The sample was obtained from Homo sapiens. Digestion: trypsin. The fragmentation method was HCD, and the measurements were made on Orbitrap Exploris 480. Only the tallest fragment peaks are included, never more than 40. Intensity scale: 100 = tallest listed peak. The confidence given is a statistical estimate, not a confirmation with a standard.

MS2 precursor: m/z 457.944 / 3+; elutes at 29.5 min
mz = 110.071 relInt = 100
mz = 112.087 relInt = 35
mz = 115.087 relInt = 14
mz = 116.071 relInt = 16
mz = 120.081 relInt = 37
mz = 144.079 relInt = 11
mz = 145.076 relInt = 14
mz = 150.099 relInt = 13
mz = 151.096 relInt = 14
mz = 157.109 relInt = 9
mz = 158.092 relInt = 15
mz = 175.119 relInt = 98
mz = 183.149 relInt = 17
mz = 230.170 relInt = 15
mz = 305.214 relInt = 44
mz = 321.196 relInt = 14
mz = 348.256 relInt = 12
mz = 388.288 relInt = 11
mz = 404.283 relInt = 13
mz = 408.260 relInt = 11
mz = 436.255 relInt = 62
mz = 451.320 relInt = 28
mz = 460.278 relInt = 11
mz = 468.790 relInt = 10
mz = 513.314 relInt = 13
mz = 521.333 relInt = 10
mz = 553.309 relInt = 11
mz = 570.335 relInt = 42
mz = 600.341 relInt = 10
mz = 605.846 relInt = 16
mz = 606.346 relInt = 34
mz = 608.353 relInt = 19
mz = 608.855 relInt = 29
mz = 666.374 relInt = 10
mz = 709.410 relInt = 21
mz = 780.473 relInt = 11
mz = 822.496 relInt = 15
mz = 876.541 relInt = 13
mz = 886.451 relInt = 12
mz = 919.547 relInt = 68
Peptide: [+304.2071]-MPLRGPLQR
Reliability: 0.99
Also possible: n/a
PTMs: a TMTpro tag on the N-terminus
Formula: C54[13C]7H107N17[15N]2O14S
Calculated monoisotopic mass: 1370.8141 Da
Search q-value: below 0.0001
Source protein: Protein MAK16 homolog (MAK16, Q9BXY0)
Location: 270-278
Organism: Homo sapiens
Order not shown by the fragments: P2-R4, P6-Q8
Labelled peaks:
175.119: y1
513.314: y4
570.335: y5
468.790: y8++
436.255: b1
157.109: y1-H2O
158.092: y1-NH3
553.309: y5-NH3
709.410: y6-NH3
822.496: y7-NH3
919.547: y8-NH3
460.278: y8-NH3++
408.260: a1
112.087: immonium R-NH3
305.214: intact tag